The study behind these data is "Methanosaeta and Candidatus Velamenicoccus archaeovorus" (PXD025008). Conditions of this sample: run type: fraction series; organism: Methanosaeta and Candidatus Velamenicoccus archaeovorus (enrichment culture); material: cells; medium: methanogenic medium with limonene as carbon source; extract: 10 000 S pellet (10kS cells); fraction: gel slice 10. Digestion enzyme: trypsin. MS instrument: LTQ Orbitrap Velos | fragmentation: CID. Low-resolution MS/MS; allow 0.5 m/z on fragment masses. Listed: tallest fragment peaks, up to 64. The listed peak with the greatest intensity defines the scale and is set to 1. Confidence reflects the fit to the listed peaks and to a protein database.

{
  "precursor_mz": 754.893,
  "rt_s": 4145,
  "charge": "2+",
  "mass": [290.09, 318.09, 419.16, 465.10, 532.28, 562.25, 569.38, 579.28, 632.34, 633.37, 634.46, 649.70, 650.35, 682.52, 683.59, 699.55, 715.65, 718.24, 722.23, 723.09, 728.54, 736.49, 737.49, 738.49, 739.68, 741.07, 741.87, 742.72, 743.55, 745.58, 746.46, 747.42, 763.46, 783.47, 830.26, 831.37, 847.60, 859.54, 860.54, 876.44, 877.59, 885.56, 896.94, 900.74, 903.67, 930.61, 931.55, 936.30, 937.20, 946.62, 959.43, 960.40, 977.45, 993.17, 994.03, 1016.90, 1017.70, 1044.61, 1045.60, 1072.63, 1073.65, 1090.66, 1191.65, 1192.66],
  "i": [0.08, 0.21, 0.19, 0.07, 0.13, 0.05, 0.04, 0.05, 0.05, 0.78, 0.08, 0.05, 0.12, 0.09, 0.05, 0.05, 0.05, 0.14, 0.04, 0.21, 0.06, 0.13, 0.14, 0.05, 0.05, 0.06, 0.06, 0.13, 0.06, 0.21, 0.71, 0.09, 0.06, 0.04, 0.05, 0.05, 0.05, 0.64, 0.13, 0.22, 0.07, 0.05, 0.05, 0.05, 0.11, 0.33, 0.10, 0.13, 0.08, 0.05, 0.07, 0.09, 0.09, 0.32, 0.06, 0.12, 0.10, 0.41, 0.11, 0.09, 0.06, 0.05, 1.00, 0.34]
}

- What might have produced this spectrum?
  M[+15.9949]GIFNAIITIEDR
Estimated confidence: 99%

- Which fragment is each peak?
  - 290.09: y2
- 318.09: b3
- 419.16: y3
- 532.28: y4
- 562.25: b5-NH3
- 579.28: b5
- 632.34: b6-H2O
- 633.37: y5
- 634.46: y5 isotope
- 650.35: b6
- 728.54: y6-H2O
- 746.46: y6
- 747.42: y6 isotope
- 763.46: b7
- 859.54: y7
- 860.54: y7 isotope
- 876.44: b8
- 877.59: b8 isotope
- 930.61: y8
- 931.55: y8 isotope
- 977.45: b9
- 1044.61: y9
- 1045.60: y9 isotope
- 1072.63: b10-H2O
- 1090.66: b10
- 1191.65: y10
- 1192.66: y10 isotope

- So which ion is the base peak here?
  m/z 1191.65 represents y10, namely the last 10 residues (FNAIITIEDR), charge 1+.

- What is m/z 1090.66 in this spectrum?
  Peak at m/z 1090.66, assigned b10: the first 10 residues (MGIFNAIITI), charge 1+.